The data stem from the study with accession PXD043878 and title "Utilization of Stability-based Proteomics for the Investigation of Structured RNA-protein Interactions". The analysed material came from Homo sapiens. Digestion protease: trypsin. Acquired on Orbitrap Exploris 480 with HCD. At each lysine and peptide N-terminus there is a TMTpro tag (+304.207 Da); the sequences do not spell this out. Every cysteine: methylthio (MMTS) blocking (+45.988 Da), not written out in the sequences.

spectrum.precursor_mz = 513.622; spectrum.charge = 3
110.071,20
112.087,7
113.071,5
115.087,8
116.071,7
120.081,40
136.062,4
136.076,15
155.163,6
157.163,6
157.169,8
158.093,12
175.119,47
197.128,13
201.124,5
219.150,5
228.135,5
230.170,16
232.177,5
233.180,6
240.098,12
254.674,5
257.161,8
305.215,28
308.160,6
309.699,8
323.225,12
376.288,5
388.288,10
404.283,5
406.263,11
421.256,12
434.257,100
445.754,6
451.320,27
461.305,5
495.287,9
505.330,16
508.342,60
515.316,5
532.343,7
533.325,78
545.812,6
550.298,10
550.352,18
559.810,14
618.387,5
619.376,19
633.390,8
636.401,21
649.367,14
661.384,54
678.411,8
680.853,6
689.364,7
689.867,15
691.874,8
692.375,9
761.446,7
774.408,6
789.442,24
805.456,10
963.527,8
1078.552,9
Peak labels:
175.12 → y1
421.26 → y3
550.30 → y4
649.37 → y5
805.46 → y7
963.53 → y9
1078.55 → y10
445.75 → b6(2+)
495.29 → b7(2+)
559.81 → b8(2+)
158.09 → y1-17
257.16 → y2-17
774.41 → b5-17
112.09 → imm R-17
120.08 → imm F
305.22 → intact tag
Interpretation: RDGTGVVEFVR
Confidence: 99%
Runners-up: nothing close
Modifications: only the fixed ones | Formula: C61[13C]7H112N18[15N]2O20 | Theoretical neutral mass: 1537.8537 Da | Matched intensity: 25% | Backbone bonds with an ion: 7 of 10 | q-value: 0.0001 | Protein's organism: Homo sapiens | Observed mass: 1537.844 Da | Residues the ladder does not order: G3-T4, G5-V6, F9-V10